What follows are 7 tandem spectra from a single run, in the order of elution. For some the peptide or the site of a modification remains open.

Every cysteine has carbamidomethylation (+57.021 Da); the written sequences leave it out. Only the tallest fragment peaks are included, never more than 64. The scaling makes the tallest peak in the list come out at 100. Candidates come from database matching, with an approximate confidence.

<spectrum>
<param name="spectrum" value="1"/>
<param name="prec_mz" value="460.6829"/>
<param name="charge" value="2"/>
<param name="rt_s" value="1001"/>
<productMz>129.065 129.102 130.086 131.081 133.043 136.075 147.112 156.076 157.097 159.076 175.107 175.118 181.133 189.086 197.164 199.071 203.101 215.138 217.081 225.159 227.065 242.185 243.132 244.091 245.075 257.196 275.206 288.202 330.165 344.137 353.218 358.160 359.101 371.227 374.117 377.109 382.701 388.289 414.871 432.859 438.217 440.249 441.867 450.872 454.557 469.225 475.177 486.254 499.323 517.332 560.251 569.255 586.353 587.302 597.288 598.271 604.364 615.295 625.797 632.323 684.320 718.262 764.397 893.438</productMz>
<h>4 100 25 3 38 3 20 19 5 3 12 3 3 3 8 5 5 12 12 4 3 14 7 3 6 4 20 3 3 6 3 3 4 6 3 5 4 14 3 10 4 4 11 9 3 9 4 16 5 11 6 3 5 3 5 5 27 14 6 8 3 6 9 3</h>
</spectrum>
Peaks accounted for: y1 at 156.08 | y3 at 344.14 | y4 at 475.18 | y6 at 718.26 | b2 at 203.10 | a2 at 175.11
Candidate: TTDQMGMH
Match probability: 0.55
Not ruled out: something else (prob. 0.45)

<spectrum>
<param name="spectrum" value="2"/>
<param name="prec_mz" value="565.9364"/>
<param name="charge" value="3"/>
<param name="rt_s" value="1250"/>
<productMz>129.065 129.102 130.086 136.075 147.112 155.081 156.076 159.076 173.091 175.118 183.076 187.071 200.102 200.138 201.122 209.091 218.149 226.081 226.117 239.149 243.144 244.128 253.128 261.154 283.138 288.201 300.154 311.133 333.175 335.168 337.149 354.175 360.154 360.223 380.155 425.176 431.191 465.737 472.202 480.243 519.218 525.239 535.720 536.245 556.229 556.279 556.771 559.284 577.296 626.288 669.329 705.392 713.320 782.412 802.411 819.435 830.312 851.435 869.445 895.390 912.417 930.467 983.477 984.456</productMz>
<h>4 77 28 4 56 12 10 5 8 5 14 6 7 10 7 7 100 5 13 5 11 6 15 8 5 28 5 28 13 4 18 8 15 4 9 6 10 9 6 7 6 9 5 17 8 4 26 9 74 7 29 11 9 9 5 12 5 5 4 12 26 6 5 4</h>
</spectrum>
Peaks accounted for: y1 at 156.08 | y2 at 253.13 | y5 at 525.24 | y6 at 626.29 | y7 at 713.32 | b6 at 669.33 | b6++ at 335.17 | b7 at 782.41 | b8 at 869.45 | b2-NH3 at 239.15 | b8-H2O at 851.44
Candidate: VRPNSDLSNSTGQSPH
Match probability: 0.90
Explained intensity: 12% | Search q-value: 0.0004 | Protein: MAP/microtubule affinity-regulating kinase 3 (Mark3, Q03141) | Order taken from the database: V1-D6, G12-S14

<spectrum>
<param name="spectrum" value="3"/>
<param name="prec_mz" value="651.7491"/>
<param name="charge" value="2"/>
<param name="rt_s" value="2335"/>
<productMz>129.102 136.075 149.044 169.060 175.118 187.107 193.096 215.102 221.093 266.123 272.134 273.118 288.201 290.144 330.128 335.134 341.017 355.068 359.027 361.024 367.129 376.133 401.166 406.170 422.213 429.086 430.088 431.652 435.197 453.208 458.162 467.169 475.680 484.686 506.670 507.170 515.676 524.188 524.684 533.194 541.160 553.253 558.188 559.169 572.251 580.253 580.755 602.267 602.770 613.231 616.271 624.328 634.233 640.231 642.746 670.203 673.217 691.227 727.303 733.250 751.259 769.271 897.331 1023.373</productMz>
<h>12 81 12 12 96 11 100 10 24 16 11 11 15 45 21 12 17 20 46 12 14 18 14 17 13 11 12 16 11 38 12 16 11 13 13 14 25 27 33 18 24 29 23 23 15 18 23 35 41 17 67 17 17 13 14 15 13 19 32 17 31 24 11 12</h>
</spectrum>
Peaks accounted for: y1 at 175.12 | y2 at 290.14 | y3 at 453.21 | y4 at 616.27 | y5 at 769.27 | y6 at 897.33 | y7++ at 484.69 | b2 at 221.09 | b3 at 335.13 | b4 at 406.17 | y2-H2O at 272.13 | y2-NH3 at 273.12 | y3-H2O at 435.20 | y5-H2O at 751.26 | y5-H2O++ at 376.13 | y7-H2O++ at 475.68 | y8-NH3++ at 533.19 | b6-NH3 at 670.20 | a2 at 193.10 | precursor-H2O++ at 642.75 | imm. Y at 136.08
Candidate: GYNAQEYYDR with an aluminium ion in place of three protons (+23.958 Da) (unlocalised)
Match probability: 0.90

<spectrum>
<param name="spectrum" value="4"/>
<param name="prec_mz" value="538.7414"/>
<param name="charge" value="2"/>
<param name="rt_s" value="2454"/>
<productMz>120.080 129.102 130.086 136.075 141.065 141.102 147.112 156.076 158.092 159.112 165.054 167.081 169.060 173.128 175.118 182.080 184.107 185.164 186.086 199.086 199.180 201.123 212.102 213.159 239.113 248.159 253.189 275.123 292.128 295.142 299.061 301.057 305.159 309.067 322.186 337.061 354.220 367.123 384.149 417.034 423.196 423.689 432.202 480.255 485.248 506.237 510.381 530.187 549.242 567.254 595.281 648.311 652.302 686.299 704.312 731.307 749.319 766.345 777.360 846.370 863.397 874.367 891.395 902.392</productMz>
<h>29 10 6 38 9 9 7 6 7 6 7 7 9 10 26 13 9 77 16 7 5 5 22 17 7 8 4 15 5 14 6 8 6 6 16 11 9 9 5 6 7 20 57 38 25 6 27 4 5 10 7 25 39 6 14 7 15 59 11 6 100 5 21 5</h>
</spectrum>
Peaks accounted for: y1 at 175.12 | y2 at 322.19 | y3 at 485.25 | y4 at 648.31 | y5 at 777.36 | y6 at 891.40 | b2 at 186.09 | y2-NH3 at 305.16 | y6-NH3 at 874.37 | b2-NH3 at 169.06 | a2 at 158.09 | imm. F at 120.08 | imm. Y at 136.08
Candidate: ANNEYYFR
Match probability: 0.99
Explained intensity: 23% | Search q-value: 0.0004 | Protein: Titin (Ttn, A2ASS6) | Order taken from the database: A1-N2

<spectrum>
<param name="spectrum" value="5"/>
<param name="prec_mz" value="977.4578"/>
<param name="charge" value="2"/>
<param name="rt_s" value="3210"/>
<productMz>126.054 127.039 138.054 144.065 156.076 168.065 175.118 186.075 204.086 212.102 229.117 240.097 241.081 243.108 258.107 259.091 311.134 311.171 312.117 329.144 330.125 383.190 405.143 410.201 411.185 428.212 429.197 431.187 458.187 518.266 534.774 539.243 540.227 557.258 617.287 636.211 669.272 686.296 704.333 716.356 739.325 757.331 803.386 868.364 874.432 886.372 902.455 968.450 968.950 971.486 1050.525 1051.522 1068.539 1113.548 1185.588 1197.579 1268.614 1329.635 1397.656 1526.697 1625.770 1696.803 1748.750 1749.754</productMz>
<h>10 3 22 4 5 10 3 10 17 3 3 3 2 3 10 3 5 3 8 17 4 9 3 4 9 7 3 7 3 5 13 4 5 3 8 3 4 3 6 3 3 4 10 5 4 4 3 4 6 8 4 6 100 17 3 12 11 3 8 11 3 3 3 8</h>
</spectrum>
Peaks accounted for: y1 at 175.12 | y5 at 518.27 | y7 at 704.33 | y9 at 874.43 | y10 at 971.49 | y11 at 1068.54 | y11++ at 534.77 | y12 at 1197.58 | y13 at 1268.61 | y14 at 1397.66 | y15 at 1526.70 | y16 at 1625.77 | y17 at 1696.80 | b2 at 258.11 | b3 at 329.14 | b4 at 428.21 | b5 at 557.26 | b6 at 686.30 | b7 at 757.33 | b8 at 886.37 | y11-H2O at 1050.53 | y11-NH3 at 1051.52 | b2-H2O at 240.10 | b2-NH3 at 241.08 | b3-H2O at 311.13 | b3-NH3 at 312.12 | b4-H2O at 410.20 | b4-NH3 at 411.19 | b5-H2O at 539.24 | b5-NH3 at 540.23 | b6-NH3 at 669.27 | b7-H2O at 739.33 | b8-H2O at 868.36 | precursor-H2O++ at 968.45 | precursor-NH3++ at 968.95 | int. VE at 229.12 | int. EE at 259.09 | int. EEA at 330.13 | int. EAVE at 429.20
Candidate: QEAVEEAEPPGLGEGAQSR
Match probability: 0.99
Explained intensity: 65% | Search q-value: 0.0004 | Protein: 5'-AMP-activated protein kinase subunit gamma-3 (Prkag3, Q8BGM7) | Order taken from the database: Q1-E2, G11-L12, G13-E14, G15-S18

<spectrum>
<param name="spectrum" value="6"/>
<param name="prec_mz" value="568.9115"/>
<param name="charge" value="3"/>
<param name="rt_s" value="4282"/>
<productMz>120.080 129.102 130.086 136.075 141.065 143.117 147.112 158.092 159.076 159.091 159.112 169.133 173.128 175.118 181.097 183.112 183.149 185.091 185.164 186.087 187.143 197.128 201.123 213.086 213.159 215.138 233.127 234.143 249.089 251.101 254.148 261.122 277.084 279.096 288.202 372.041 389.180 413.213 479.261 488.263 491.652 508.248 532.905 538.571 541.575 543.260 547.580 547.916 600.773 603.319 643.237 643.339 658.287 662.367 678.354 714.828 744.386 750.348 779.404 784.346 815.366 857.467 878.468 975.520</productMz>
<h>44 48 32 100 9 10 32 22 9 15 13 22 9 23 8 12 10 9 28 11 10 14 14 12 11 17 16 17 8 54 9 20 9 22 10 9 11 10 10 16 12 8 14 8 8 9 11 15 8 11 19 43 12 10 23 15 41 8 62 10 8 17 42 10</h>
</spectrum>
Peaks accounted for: y1 at 147.11 | y2 at 234.14 | y6 at 662.37 | y11++ at 600.77 | y12++ at 658.29 | y13++ at 714.83 | b2 at 277.08 | y1-H2O at 129.10 | y1-NH3 at 130.09 | b2-CH4SO at 213.09 | a2 at 249.09 | precursor-CH4SO+++ at 547.58 | precursor-CH4SO+++ iso1 at 547.92
Candidate: M(ox)EIDDLASNVETVSK and a calcium ion in place of two protons (+37.947 Da), position not fixed by the fragments
Match probability: 0.40
Not ruled out: something else (prob. 0.60)

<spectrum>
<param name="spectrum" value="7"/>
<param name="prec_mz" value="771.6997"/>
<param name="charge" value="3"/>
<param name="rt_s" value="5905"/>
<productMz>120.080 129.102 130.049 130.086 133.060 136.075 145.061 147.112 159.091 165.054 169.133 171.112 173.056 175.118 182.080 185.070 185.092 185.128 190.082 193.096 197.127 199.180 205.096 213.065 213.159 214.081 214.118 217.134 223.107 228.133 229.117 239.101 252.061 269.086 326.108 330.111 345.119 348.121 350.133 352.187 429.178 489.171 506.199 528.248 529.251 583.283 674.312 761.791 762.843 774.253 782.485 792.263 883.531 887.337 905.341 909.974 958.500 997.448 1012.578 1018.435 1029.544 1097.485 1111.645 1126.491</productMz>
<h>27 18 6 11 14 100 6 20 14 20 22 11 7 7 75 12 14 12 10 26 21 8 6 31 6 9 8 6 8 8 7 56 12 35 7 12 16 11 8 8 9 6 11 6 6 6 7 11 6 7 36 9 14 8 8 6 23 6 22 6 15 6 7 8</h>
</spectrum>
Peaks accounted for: y1 at 182.08 | y2 at 239.10 | y3 at 352.19 | b3 at 348.12 | b6 at 674.31 | b8 at 997.45 | b9 at 1126.49 | b3-H2O at 330.11 | b4-H2O at 429.18 | b5-H2O at 528.25 | imm. Y at 136.08 | imm. W at 159.09
Candidate: ESMVVQWHEPINNGGSPVIGY
Match probability: 0.90
Explained intensity: 32% | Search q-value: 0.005 | Protein: Titin (Ttn, A2ASS6) | Order taken from the database: E1-M3, V4-Q6, W7-H8, P10-V18

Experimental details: The sample is from Mus musculus. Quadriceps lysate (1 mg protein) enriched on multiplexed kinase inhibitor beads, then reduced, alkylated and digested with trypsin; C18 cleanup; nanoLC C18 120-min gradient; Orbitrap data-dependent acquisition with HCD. Sample conditions: strain: C57BL/6J; material: quadriceps muscle; extract: multiplexed kinase inhibitor bead enrichment. The sample was digested using trypsin. Mass spectrometer: Q Exactive HF. Fragmentation method: HCD.